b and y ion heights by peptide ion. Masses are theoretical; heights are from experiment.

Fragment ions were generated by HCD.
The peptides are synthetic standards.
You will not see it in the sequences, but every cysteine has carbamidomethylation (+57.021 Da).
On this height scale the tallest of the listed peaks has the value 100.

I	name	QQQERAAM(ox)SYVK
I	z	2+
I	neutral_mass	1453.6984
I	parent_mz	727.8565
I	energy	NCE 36
| mz | rel. int. | Annotation |
| ----- | ----- | ----- |
| 147.11 | 100 | y1+ |
| 246.18 | 69 | y2+ |
| 257.12 | 23 | b2+ |
| 385.18 | 4 | b3+ |
| 406.70 | 4 | b7++ |
| 409.24 | 16 | y3+ |
| 480.22 | 13 | b8++ |
| 496.28 | 18 | y4+ |
| 514.23 | 3 | b4+ |
| 523.74 | 22 | b9++ |
| 670.33 | 12 | b5+ |
| 741.36 | 4 | b6+ |
| 812.40 | 15 | b7+ |
| 959.44 | 10 | b8+ |
| 1046.47 | 25 | b9+ |
| 1070.53 | 4 | y9+ |
| 1198.59 | 6 | y10+ |
| 1209.53 | 23 | b10+ |
| 1308.60 | 13 | b11+ |

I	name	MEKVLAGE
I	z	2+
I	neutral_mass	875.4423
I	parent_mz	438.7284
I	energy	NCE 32
| mz | rel. int. | Annotation |
| ----- | ----- | ----- |
| 148.06 | 100 | y1+ |
| 205.08 | 100 | y2+ |
| 261.09 | 20 | b2+ |
| 276.12 | 22 | y3+ |
| 488.25 | 31 | b4+ |
| 601.34 | 14 | b5+ |
| 616.37 | 55 | y6+ |
| 672.37 | 12 | b6+ |
| 729.40 | 5 | b7+ |
| 745.41 | 41 | y7+ |

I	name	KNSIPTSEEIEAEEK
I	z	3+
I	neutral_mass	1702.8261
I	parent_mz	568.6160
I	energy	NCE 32
| mz | rel. int. | Annotation |
| ----- | ----- | ----- |
| 147.11 | 39 | y1+ |
| 270.66 | 3 | b5++ |
| 276.16 | 29 | y2+ |
| 303.14 | 3 | y5++ |
| 321.18 | 6 | b6++ |
| 330.18 | 4 | b3+ |
| 359.68 | 7 | y6++ |
| 405.20 | 17 | y3+ |
| 429.22 | 2 | b8++ |
| 443.26 | 76 | b4+ |
| 476.24 | 64 | y4+ |
| 550.29 | 6 | b10++ |
| 605.28 | 100 | y5+ |
| 631.29 | 16 | y11++ |
| 641.36 | 18 | b6+ |
| 650.33 | 2 | b12++ |
| 718.36 | 78 | y6+ |
| 728.39 | 16 | b7+ |
| 788.37 | 3 | y14++ |
| 847.40 | 56 | y7+ |
| 857.44 | 19 | b8+ |
| 976.45 | 17 | y8+ |
| 986.48 | 28 | b9+ |
| 1063.48 | 19 | y9+ |
| 1164.53 | 4 | y10+ |

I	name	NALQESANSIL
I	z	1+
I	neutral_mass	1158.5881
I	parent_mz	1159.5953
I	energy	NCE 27
| mz | rel. int. | Annotation |
| ----- | ----- | ----- |
| 186.09 | 24 | b2+ |
| 299.17 | 51 | b3+ |
| 427.23 | 44 | b4+ |
| 556.27 | 79 | b5+ |
| 604.33 | 5 | y6+ |
| 643.30 | 54 | b6+ |
| 714.34 | 53 | b7+ |
| 733.37 | 9 | y7+ |
| 828.38 | 40 | b8+ |
| 861.43 | 17 | y8+ |
| 915.42 | 100 | b9+ |
| 974.52 | 6 | y9+ |
| 1028.50 | 29 | b10+ |

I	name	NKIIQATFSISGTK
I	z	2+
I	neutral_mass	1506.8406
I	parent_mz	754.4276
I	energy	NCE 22
| mz | rel. int. | Annotation |
| ----- | ----- | ----- |
| 147.11 | 5 | y1+ |
| 243.15 | 56 | b2+ |
| 248.16 | 3 | y2+ |
| 305.18 | 7 | y3+ |
| 356.23 | 77 | b3+ |
| 392.21 | 12 | y4+ |
| 469.31 | 38 | b4+ |
| 505.30 | 4 | y5+ |
| 592.33 | 11 | y6+ |
| 597.37 | 14 | b5+ |
| 668.41 | 10 | b6+ |
| 697.41 | 13 | y13++ |
| 739.40 | 13 | y7+ |
| 769.46 | 5 | b7+ |
| 840.45 | 23 | y8+ |
| 911.48 | 36 | y9+ |
| 916.53 | 6 | b8+ |
| 1003.56 | 4 | b9+ |
| 1039.54 | 59 | y10+ |
| 1116.64 | 5 | b10+ |
| 1152.63 | 100 | y11+ |
| 1265.71 | 58 | y12+ |
| 1361.74 | 4 | b13+ |